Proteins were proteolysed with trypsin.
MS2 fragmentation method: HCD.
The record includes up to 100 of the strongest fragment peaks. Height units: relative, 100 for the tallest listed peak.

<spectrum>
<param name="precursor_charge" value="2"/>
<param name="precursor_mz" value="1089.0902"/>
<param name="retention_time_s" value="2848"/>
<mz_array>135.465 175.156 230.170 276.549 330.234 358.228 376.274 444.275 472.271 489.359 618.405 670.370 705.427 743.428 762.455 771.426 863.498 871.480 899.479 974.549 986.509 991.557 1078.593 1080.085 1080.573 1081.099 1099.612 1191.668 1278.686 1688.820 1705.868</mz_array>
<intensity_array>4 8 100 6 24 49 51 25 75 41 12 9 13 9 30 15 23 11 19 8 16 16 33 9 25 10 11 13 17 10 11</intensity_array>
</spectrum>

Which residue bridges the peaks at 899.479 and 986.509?
The separation is 87.030, consistent with serine (S) at residue mass 87.032.

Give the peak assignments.
cleaved tag = 230.170, a1 = 330.234, b1 = 358.228, y1 = 376.274, a2 = 444.275, b2 = 472.271, y2 = 489.359, y3 = 618.405, b4 = 670.370, y4 = 705.427, a5 = 743.428, y5 = 762.455, b5 = 771.426, y6 = 863.498, a6 = 871.480, b6 = 899.479, y7-NH3 = 974.549, b7 = 986.509, y7 = 991.557, y8 = 1078.593, precursor-H2O 2+ = 1080.085, precursor-NH3 2+ = 1080.573, b8 = 1099.612, y9 = 1191.668, y10 = 1278.686, b14 = 1688.820

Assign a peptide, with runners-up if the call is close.
1. (tmt)-QNPTTQSLSQTGSELK(tmt)	99%

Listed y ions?
y1, y2, y3, y4, y5, y6, y7, y8, y9 and y10.

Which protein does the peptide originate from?
ATP-dependent DNA helicase DDX11 (Ddx11, Q6AXC6, Mus musculus), residues 458 to 473.

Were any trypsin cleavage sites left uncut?
No site was missed.

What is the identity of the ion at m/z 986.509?
The ion b7 gives the peak at m/z 986.509; it corresponds to the first 7 residues (QNPTTQS), charge 1+.